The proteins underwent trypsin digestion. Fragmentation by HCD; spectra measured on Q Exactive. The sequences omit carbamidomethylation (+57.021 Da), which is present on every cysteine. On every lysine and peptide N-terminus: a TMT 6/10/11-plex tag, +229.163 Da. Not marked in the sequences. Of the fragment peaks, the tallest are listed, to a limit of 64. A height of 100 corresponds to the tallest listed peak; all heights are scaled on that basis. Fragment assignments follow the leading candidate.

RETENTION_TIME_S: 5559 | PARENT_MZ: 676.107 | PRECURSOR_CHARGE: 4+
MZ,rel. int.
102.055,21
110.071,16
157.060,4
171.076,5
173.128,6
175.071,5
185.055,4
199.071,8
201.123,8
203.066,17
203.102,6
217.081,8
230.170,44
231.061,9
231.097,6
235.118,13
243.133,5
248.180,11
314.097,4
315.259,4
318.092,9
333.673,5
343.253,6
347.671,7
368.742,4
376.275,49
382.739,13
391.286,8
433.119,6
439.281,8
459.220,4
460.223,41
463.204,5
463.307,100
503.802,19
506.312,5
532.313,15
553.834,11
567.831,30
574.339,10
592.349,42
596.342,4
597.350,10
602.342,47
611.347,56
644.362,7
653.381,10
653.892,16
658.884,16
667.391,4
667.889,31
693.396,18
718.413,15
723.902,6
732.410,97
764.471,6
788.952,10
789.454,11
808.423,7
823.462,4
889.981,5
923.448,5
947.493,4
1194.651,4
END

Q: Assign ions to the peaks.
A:
- 376.275: y1
- 463.307: y2
- 592.349: y3
- 693.396: y4
- 808.423: y5
- 923.448: y6
- 764.471: b4
- 382.739: b4^2+
- 439.281: b5^2+
- 503.802: b6^2+
- 532.313: b7^2+
- 567.831: b8^2+
- 611.347: b9^2+
- 667.889: b10^2+
- 732.410: b11^2+
- 788.952: b12^2+
- 889.981: b14^2+
- 947.493: b15^2+
- 574.339: y3-H2O
- 602.342: b9-H2O^2+
- 658.884: b10-H2O^2+
- 723.902: b11-NH3^2+
- 823.462: b13-H2O^2+
- 173.128: int(SL-CO)
- 175.071: int(SD-CO)
- 185.055: int(SD-H2O)
- 199.071: int(DT-H2O)
- 201.123: int(SL)
- 203.066: int(SD)
- 203.102: int(TE-CO)
- 217.081: int(DT)
- 231.061: int(DD)
- 231.097: int(TE)
- 243.133: int(IE)
- 318.092: int(SDD)
- 433.119: int(SDDD)
- 102.055: imm. E
- 110.071: imm. H
- 230.170: cleaved tag
- 789.454: b12^2+ 13C

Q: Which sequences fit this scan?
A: RQLHIEGASLELSDDDTESK
Match confidence: very high

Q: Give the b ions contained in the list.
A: b4, b5, b6, b7, b8, b9, b10, b11, b12, b14 and b15.

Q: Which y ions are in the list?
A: y1, y2, y3, y4, y5 and y6.

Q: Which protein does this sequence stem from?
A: Myosin-10 (Myh10, Q61879), residues 1944 to 1963.

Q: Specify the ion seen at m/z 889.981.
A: You are looking at b14^2+ at m/z 889.981, which corresponds to the first 14 residues (RQLHIEGASLELSD), charge 2+.